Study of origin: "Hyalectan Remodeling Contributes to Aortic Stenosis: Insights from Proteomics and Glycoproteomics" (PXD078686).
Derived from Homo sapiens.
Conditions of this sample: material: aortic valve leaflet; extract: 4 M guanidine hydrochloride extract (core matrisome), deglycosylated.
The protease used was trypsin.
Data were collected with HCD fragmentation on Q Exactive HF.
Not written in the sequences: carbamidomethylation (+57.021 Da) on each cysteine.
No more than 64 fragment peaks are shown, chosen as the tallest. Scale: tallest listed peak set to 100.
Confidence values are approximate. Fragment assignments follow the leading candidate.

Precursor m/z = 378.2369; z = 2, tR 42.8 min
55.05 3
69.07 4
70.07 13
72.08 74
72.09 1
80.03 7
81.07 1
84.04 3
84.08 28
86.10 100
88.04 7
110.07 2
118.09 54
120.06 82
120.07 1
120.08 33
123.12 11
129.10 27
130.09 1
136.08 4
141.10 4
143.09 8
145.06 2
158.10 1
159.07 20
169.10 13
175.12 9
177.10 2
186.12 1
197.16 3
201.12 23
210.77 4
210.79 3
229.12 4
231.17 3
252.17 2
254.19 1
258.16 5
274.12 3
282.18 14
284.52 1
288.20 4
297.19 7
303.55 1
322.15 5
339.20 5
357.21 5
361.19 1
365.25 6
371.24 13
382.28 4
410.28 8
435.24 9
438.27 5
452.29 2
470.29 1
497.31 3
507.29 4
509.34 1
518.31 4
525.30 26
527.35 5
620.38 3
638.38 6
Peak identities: 118.09: y1, 231.17: y2, 527.35: y5, 229.12: b2, 357.21: b3, 525.30: b5, 638.38: b6, 339.20: b3-H2O, 507.29: b5-H2O, 620.38: b6-H2O, 88.04: a1, 201.12: a2, 497.31: a5, 141.10: int. PA-CO, 169.10: int. PA, 282.18: int. PAI, 297.19: int. KPA, 410.28: int. LKPA, 70.07: Imm-P, 72.08: Imm-V, 84.08: Imm-K-NH3, 86.10: Imm-L/I
Match: DLKPAIV (75%)
Neutral mass: 754.459 Da